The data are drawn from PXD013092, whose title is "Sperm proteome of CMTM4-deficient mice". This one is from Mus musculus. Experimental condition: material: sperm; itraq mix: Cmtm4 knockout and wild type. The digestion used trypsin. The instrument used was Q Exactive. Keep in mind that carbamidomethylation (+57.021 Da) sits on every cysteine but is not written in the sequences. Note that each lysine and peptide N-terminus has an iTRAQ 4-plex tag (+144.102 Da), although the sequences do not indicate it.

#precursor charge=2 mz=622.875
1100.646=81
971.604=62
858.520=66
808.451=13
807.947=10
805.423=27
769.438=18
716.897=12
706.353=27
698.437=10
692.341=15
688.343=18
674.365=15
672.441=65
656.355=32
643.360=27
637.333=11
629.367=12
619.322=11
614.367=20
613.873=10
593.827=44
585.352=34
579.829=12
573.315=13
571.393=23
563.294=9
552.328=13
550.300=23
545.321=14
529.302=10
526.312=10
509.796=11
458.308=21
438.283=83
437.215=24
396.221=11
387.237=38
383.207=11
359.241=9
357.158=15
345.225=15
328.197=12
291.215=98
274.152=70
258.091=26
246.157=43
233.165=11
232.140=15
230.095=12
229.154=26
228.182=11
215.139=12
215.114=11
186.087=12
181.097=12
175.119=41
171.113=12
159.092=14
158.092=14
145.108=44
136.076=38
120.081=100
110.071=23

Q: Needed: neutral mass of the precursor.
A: Neutral mass: 1243.735 Da; formula: (m/z − 1.00728) × 2.

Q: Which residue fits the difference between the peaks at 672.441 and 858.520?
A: Subtraction gives 186.079, which matches the residue mass of tryptophan (W) (186.079).

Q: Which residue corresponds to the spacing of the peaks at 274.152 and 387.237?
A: Peak-to-peak difference 113.085; matches leucine or isoleucine (L/I), residue mass 113.084.

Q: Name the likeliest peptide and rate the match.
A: ELWTILLGR (99%)

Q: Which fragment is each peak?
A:
274.15	b1
858.52	y7
672.44	y6
971.60	y8
145.11	whole tag
246.16	a1
175.12	y1
387.24	b2
656.36	b4-H2O
571.39	y5
458.31	y4
614.37	precursor-NH3++
769.44	b5-H2O
345.23	y3
674.37	b4
232.14	y2
159.09	imm. W
158.09	y1-NH3
545.32	a3
573.32	b3
328.20	y3-NH3
215.11	y2-NH3
613.87	precursor-H2O++
359.24	a2

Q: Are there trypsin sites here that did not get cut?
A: Missed cleavages: none.